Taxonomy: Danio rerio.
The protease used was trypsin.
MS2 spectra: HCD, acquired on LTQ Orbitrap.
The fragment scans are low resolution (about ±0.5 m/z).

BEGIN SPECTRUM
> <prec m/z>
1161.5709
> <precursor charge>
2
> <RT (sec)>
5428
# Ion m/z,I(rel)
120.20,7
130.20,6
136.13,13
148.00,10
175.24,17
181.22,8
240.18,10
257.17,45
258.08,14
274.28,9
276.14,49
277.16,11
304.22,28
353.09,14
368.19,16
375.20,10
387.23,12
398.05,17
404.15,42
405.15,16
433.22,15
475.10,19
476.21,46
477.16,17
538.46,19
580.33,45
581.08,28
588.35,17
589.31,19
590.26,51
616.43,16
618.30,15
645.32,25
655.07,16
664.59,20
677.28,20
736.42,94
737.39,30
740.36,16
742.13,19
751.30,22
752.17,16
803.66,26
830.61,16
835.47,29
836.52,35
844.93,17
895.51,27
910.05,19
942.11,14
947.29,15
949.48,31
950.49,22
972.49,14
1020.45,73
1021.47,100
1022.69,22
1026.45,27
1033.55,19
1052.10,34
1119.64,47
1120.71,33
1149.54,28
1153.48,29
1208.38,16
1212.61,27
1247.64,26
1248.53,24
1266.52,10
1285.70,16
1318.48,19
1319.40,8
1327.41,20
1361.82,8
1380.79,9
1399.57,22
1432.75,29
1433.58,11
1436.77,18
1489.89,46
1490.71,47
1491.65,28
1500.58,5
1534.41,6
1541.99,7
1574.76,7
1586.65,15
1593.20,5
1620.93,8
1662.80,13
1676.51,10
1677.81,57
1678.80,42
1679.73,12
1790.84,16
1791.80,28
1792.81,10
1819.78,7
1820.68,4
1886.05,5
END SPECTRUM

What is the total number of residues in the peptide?
Residues: 21.

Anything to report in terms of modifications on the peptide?
Negative.

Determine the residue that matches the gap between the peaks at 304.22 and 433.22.
The residue matching the gap of 129.00 is glutamate (E), residue mass 129.04.

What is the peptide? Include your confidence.
FQQQLGMGNAQVANVGVFEER
Confidence: near certain

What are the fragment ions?
175.24: y1 | 276.14: b2 | 304.22: y2 | 387.23: b3-17 | 404.15: b3 | 433.22: y3 | 580.33: y4 | 645.32: b5 | 736.42: y6 | 737.39: y6+i | 830.61: y16-18^2 | 835.47: y7 | 949.48: y8 | 950.49: y8+i | 1020.45: y9 | 1119.64: y10 | 1120.71: y10+i | 1247.64: y11 | 1248.53: y11+i | 1285.70: b12-17 | 1432.75: y13 | 1433.58: y13+i | 1489.89: y14 | 1490.71: y14+i | 1620.93: y15 | 1677.81: y16 | 1678.80: y16+i | 1790.84: y17

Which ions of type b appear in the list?
b2, b3 and b5.

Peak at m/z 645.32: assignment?
The peak at m/z 645.32 belongs to b5, i.e. the first 5 residues (FQQQL), charge 1+.

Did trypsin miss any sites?
It has none.